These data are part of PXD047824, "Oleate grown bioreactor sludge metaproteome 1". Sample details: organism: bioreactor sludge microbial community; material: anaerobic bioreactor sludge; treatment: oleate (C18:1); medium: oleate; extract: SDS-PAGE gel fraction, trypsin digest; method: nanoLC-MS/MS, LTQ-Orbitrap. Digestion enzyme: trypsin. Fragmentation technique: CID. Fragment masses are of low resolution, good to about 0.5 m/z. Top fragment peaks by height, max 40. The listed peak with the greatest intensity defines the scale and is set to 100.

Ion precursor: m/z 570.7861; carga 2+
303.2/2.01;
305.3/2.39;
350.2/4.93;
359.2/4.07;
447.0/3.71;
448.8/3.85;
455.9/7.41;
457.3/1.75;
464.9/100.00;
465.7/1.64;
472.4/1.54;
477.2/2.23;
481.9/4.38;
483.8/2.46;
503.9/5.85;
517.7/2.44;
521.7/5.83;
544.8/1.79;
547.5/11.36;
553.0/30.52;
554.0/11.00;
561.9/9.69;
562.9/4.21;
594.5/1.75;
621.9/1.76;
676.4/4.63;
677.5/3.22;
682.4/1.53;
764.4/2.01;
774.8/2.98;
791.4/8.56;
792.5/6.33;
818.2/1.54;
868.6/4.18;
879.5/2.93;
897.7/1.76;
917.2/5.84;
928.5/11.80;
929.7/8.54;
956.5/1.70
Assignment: VIHDESTPSR [0.99]
Modifications: none
Elemental formula: C47H77N15O18
Matched intensity: 54%
Backbone bonds with an ion: 6 of 9
Matched peaks: b3 350.2; y3 359.2; y8 2+ 464.9; y5 547.5; precursor-H2O 2+ 561.9; y6 676.4; b7-H2O 764.4; y7 791.4; b8 879.5; y8 928.5